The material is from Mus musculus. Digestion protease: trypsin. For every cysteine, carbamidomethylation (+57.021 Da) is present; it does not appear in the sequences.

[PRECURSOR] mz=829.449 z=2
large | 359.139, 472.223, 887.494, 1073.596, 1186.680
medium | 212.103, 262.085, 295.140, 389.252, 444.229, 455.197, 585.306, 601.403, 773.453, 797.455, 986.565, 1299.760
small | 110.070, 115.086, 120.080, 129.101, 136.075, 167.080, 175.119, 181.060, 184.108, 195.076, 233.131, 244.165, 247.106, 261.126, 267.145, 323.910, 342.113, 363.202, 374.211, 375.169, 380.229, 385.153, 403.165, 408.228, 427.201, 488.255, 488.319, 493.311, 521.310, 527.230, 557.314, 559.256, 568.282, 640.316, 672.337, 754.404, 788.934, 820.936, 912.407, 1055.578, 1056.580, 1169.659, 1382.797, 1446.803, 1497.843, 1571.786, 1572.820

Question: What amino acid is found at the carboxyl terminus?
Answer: R, arginine.

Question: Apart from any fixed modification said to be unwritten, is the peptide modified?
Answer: Yes, oxidation on M3.

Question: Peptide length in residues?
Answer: Residues: 15.

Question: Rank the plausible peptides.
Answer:
1) PNM(+15.99)IISVNGDLVTIR - high, 99%

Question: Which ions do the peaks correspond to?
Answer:
- y10, 1073.60
- b3, 359.14
- y11, 1186.68
- b4, 472.22
- y8, 887.49
- b2, 212.10
- y12, 1299.76
- y9, 986.57
- b5, 585.31
- y7, 773.45
- y5, 601.40
- a4, 444.23
- y3, 389.25
- internal-NM(+15.99), 262.09
- prec-CH4SO++, 797.46
- b3-CH4SO, 295.14
- b4-NH3, 455.20
- internal-NM(+15.99)I, 375.17
- y13, 1446.80
- a2, 184.11
- y1, 175.12
- y13-CH4SO, 1382.80
- internal-M(+15.99)I-CO, 233.13
- internal-M(+15.99)I, 261.13
- b5-CH4SO, 521.31
- a5, 557.31
- b6, 672.34
- prec-NH3++, 820.94
- b2-NH3, 195.08
- internal-NM(+15.99)II, 488.26
- b3-NH3, 342.11
- y4, 488.32
- y10-H2O, 1055.58
- internal-M(+15.99)II, 374.21
- y11-NH3, 1169.66
- b5-NH3, 568.28

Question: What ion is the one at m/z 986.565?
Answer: Ion y9 is the peak at m/z 986.565: the last 9 residues (VNGDLVTIR), charge 1+.

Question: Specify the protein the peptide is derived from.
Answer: Fatty acid-binding protein, adipocyte (Fabp4, P04117), residues 39 to 53.